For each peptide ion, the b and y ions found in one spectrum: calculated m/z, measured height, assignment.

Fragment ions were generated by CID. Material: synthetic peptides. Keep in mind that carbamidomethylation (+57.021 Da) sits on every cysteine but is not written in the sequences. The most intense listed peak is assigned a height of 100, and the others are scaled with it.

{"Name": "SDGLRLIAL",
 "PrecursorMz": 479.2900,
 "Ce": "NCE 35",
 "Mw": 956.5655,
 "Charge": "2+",
 "peaks": [[203.139,49,"y(2)"],[260.088,2,"b(3)"],[316.223,3,"y(3)"],[373.172,4,"b(4)"],[378.224,10,"b(7) 2+"],[413.743,31,"b(8) 2+"],[429.307,4,"y(4)"],[435.774,1,"y(8) 2+"],[529.273,6,"b(5)"],[585.408,11,"y(5)"],[642.357,7,"b(6)"],[698.492,1,"y(6)"],[755.514,100,"y(7)"],[826.478,43,"b(8)"]]}

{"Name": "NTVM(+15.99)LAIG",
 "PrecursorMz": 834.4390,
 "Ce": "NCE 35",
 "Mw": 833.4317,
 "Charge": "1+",
 "peaks": [[462.202,2,"b(4)"],[520.280,3,"y(5)"],[575.286,7,"b(5)"],[619.348,1,"y(6)"],[646.323,39,"b(6)"],[759.407,100,"b(7)"]]}

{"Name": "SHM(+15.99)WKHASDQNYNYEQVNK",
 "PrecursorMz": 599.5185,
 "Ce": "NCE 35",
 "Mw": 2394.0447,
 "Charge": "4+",
 "peaks": [[225.098,2,"b(2)"],[244.645,3,"y(4) 2+"],[261.156,11,"y(2)"],[309.166,2,"y(5) 2+"],[343.658,2,"b(5) 2+"],[360.224,7,"y(3)"],[372.134,1,"b(3)"],[390.698,13,"y(6) 2+"],[412.187,1,"b(6) 2+"],[446.860,12,"b(11) 3+"],[447.719,14,"y(7) 2+"],[488.283,19,"y(4)"],[501.214,69,"b(12) 3+"],[529.251,7,"y(8) 2+"],[539.228,100,"b(13) 3+"],[548.735,3,"b(9) 2+"],[558.213,1,"b(4)"],[570.589,1,"y(14) 3+"],[586.273,19,"y(9) 2+"],[593.583,18,"b(14) 3+"],[612.764,4,"b(10) 2+"],[613.287,2,"y(15) 3+"],[617.325,36,"y(5)"],[636.597,19,"b(15) 3+"],[669.786,67,"b(11) 2+"],[679.283,7,"b(16) 3+"],[686.308,1,"b(5)"],[707.815,2,"y(11) 2+"],[712.306,20,"b(17) 3+"],[750.320,27,"b(18) 3+"],[751.331,43,"y(12) 2+"],[780.389,41,"y(6)"],[808.339,46,"b(13) 2+"],[889.871,6,"b(14) 2+"],[894.404,36,"b(7)"],[954.392,2,"b(15) 2+"],[1018.421,6,"b(16) 2+"],[1057.495,2,"y(8)"]]}

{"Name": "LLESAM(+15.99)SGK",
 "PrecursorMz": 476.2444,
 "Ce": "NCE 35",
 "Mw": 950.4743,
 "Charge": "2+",
 "peaks": [[204.134,3,"y(2)"],[227.175,96,"b(2)"],[291.166,13,"y(3)"],[356.218,26,"b(3)"],[363.160,8,"y(7) 2+"],[419.702,15,"y(8) 2+"],[438.202,14,"y(4)"],[443.250,8,"b(4)"],[509.239,22,"y(5)"],[514.287,6,"b(5)"],[596.271,100,"y(6)"],[661.323,10,"b(6)"],[725.313,78,"y(7)"],[748.355,2,"b(7)"],[805.376,2,"b(8)"],[838.398,18,"y(8)"]]}

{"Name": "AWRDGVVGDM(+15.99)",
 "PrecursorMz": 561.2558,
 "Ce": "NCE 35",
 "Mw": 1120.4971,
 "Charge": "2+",
 "peaks": [[166.053,5,"y(1)"],[258.124,4,"b(2)"],[281.080,7,"y(2)"],[338.102,33,"y(3)"],[392.709,2,"b(7) 2+"],[414.225,16,"b(3)"],[421.219,2,"b(8) 2+"],[432.698,1,"y(8) 2+"],[437.170,44,"y(4)"],[478.733,5,"b(9) 2+"],[525.737,11,"y(9) 2+"],[529.252,13,"b(4)"],[536.238,4,"y(5)"],[586.273,3,"b(5)"],[593.260,2,"y(6)"],[685.342,58,"b(6)"],[708.287,13,"y(7)"],[784.410,100,"b(7)"],[841.432,10,"b(8)"],[864.388,14,"y(8)"],[956.458,21,"b(9)"]]}

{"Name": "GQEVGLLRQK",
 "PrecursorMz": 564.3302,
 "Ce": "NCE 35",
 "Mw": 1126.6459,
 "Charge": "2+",
 "peaks": [[186.087,20,"b(2)"],[275.171,4,"y(2)"],[315.130,32,"b(3)"],[357.735,4,"y(6) 2+"],[407.269,18,"y(7) 2+"],[414.198,7,"b(4)"],[431.272,29,"y(3)"],[471.790,32,"y(8) 2+"],[491.277,2,"b(9) 2+"],[535.819,4,"y(9) 2+"],[544.357,31,"y(4)"],[584.304,3,"b(6)"],[657.441,15,"y(5)"],[697.388,14,"b(7)"],[714.462,100,"y(6)"],[813.531,47,"y(7)"],[853.489,20,"b(8)"],[942.573,29,"y(8)"],[981.548,12,"b(9)"]]}

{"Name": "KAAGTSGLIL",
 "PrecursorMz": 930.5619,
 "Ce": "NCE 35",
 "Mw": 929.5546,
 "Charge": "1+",
 "peaks": [[429.246,3,"b(5)"],[516.278,3,"b(6)"],[573.299,3,"b(7)"],[660.393,1,"y(7)"],[686.383,38,"b(8)"],[731.430,3,"y(8)"],[799.467,100,"b(9)"],[802.467,3,"y(9)"]]}

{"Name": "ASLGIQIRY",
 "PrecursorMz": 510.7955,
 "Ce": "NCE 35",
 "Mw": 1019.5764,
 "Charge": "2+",
 "peaks": [[159.076,1,"b(2)"],[182.081,19,"y(1)"],[272.160,2,"b(3)"],[329.182,10,"b(4)"],[338.182,33,"y(2)"],[346.708,2,"y(5) 2+"],[375.219,1,"y(6) 2+"],[420.259,34,"b(8) 2+"],[431.761,100,"y(7) 2+"],[442.266,31,"b(5)"],[451.266,29,"y(3)"],[475.277,10,"y(8) 2+"],[570.325,13,"b(6)"],[579.325,83,"y(4)"],[683.409,16,"b(7)"],[692.409,22,"y(5)"],[749.430,70,"y(6)"],[839.510,45,"b(8)"],[862.515,10,"y(7)"]]}

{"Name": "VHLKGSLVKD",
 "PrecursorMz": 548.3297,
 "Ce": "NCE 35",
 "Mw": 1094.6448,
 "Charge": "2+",
 "peaks": [[237.135,39,"b(2)"],[262.140,18,"y(2)"],[350.219,28,"b(3)"],[361.208,4,"y(3)"],[417.763,4,"b(8) 2+"],[430.266,1,"y(8) 2+"],[474.292,3,"y(4)"],[478.314,10,"b(4)"],[481.811,47,"b(9) 2+"],[498.795,39,"y(9) 2+"],[535.335,3,"b(5)"],[561.324,3,"y(5)"],[618.346,22,"y(6)"],[622.367,4,"b(6)"],[735.451,23,"b(7)"],[746.441,30,"y(7)"],[834.520,100,"b(8)"],[859.525,70,"y(8)"]]}